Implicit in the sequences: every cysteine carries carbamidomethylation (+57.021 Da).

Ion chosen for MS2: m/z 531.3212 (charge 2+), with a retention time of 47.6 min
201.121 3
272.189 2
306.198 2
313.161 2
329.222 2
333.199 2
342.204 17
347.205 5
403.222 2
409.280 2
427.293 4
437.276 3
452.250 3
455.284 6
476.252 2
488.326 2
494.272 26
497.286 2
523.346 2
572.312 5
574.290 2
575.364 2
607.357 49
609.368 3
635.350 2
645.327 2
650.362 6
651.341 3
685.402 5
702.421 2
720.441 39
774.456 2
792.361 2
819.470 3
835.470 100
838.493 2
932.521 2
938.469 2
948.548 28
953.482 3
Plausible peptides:
#1 ILDIIFATR	99%
Mods: none
Chemical formula: C50H84N12O13
Error: -0.2 ppm
Share of listed intensity explained: 79%
Bonds covered: 6 of 8
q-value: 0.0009
Cleavage: one end was not made by the enzyme
Labelled peaks: 835.470 -> y7+, 607.357 -> y5+, 720.441 -> y6+, 948.548 -> y8+, 494.272 -> y4+, 342.204 -> b3+, 455.284 -> b4+, 347.205 -> y3+, 427.293 -> a4+, 437.276 -> b4-H2O+, 702.421 -> y6-H2O+

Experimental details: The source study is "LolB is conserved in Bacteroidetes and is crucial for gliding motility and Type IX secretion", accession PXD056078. Origin (species): Flavobacterium johnsoniae. The proteins had been digested by trypsin. MS instrument: timsTOF Pro.